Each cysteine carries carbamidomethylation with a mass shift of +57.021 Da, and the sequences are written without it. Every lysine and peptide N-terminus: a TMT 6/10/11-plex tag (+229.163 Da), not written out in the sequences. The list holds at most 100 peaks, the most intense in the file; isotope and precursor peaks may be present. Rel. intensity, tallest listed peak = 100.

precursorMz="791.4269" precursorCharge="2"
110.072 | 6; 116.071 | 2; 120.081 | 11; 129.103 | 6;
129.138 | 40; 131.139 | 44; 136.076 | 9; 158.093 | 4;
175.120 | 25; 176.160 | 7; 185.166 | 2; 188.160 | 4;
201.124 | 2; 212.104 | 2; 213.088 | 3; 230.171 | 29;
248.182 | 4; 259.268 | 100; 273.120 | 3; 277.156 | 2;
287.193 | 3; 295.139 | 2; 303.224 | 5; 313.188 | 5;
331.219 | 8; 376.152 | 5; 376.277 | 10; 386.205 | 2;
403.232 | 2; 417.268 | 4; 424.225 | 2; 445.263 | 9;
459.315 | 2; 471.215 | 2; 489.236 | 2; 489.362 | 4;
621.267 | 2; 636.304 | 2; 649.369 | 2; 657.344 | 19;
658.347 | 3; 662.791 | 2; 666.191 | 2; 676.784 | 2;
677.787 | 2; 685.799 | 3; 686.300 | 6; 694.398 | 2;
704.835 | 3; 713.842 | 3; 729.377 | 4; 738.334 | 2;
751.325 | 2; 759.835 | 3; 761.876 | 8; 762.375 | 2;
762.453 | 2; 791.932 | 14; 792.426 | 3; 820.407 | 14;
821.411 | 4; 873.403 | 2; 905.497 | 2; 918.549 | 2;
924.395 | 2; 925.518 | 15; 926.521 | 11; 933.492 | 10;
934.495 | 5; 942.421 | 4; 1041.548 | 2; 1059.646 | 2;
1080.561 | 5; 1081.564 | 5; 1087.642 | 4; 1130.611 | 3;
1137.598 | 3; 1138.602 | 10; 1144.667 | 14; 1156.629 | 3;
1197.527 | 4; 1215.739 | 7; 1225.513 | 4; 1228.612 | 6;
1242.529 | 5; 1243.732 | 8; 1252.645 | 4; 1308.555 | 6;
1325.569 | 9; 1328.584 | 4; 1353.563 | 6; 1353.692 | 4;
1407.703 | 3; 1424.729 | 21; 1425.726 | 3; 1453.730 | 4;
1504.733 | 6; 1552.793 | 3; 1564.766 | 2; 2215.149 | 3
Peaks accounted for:
175.120,y1 +R
403.232,y3 +ID
649.369,y5 +FV
762.453,y6 +L
925.518,y7 +Y
1137.598,y9 +PD
331.219,b1 +T
445.263,b2 +N
657.344,b4 +PD
820.407,b5 +Y
933.492,b6 +L
1080.561,b7 +F
158.093,y1-NH3
273.120,y2-NH3
386.205,y3-NH3
303.224,a1
417.268,a2
905.497,a6
376.152,PDY internal
424.225,YLF internal
489.236,PDYL internal
636.304,PDYLF internal
120.081,imm F
136.076,imm Y
230.171,tag ion
129.138,tag reporter
131.139,tag reporter
658.347,b4 iso1
821.411,b5 iso1
926.521,y7 iso1
934.495,b6 iso1
1081.564,b7 iso1
ID: TNPDYLFVIDR (99%)
Molecular formula: C70[13C]4H113N16[15N]O21
Calculated monoisotopic mass: 1580.8401 Da
Mass error: -0.6 ppm
Intensity explained: 44%
Bonds covered: 8 of 10
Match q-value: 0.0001
Organism: Bacillus subtilis
Order taken from the database: P3-D4, I9-D10

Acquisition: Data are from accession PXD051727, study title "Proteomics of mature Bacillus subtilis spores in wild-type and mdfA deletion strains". The specimen is from Bacillus subtilis PY79. Sample details: strain: PY79; material: mature spores; extract: high pH reversed-phase peptide fraction; fraction: 3. Cleaved with trypsin. Recorded on Orbitrap Fusion.